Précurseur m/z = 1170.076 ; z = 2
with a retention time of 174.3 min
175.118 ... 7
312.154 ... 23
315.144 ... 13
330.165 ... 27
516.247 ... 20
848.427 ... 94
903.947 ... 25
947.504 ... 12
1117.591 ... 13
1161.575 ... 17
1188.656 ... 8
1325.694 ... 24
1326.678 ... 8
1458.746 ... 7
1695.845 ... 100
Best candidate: DTLWQPGTDHAGIATQMLVER
Estimated confidence: fairly high, 90%
Calculated mass: 2338.1376 Da
Matched intensity: 94%
Bond coverage: 7 of 20
Source protein: Valine--tRNA ligase (valS, Q88P76)
Residues: 70-90
Species: Pseudomonas putida
Order not fixed by the main ion series: D1-L3, P6-D9, H10-A11, G12-I13, A14-E20
Fragment ions: y1 at 175.118; b3-H2O at 312.154; internal WQ at 315.144; b3 at 330.165; b4 at 516.247; y16(2+) at 848.427; y17-NH3(2+) at 903.947; y8 at 947.504; y10 at 1117.591; parent-NH3(2+) at 1161.575; y12 at 1325.694; y16 at 1695.845

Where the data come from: Sample origin: Pseudomonas putida KT2440. Conditions of this sample: strain: PaW85 (KT2440 isogenic); material: whole cells; genotype: wild type; medium: M9 glucose + casamino acids; time: mid-log phase. The proteins had been digested by trypsin. Instrument | LTQ Orbitrap XL.